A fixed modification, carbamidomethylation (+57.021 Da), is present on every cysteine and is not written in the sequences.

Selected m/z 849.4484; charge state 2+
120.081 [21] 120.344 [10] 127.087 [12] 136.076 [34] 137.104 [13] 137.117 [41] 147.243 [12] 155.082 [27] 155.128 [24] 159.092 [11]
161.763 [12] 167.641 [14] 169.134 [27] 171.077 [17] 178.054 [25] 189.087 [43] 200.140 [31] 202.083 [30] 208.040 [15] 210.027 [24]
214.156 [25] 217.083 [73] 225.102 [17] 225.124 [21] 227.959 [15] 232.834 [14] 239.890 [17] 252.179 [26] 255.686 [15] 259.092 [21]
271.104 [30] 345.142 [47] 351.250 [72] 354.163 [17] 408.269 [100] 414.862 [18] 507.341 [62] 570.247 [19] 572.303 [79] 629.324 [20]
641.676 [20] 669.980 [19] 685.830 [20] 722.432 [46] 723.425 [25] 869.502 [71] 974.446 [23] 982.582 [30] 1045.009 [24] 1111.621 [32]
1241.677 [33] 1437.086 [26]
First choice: SEQLEELFSQVGPVK[Label:13C(6)15N(2)]
Assignment confidence: 99%
Theoretical neutral mass: 1696.8763 Da; Mass error: +3.5 ppm; Intensity explained: 49%; Bond coverage: 10 of 14; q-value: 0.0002; Protein: RNA-binding protein 28 (RBM28, Q9NW13); Position in protein: 17-31
Matched peaks: 120.081 -> imm(F), 127.087 -> internal-GP-CO, 137.117 -> y_1-H2O, 155.082 -> internal-GP, 155.128 -> y_1, 189.087 -> a_2, 217.083 -> b_2, 259.092 -> internal-EE, 345.142 -> b_3, 351.250 -> y_3, 408.269 -> y_4, 507.341 -> y_5, 570.247 -> b_5-NH3, 722.432 -> y_7, 869.502 -> y_8, 982.582 -> y_9, 1111.621 -> y_10

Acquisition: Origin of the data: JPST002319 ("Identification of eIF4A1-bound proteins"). Source species: Homo sapiens. Experimental condition: strain: HEK293; material: cells; extract: streptavidin pulldown; silac mix: light naive cells vs heavy SBP-tagged eIF4A1-expressing cells. The protease here was trypsin. For these measurements the instrument was Q Exactive.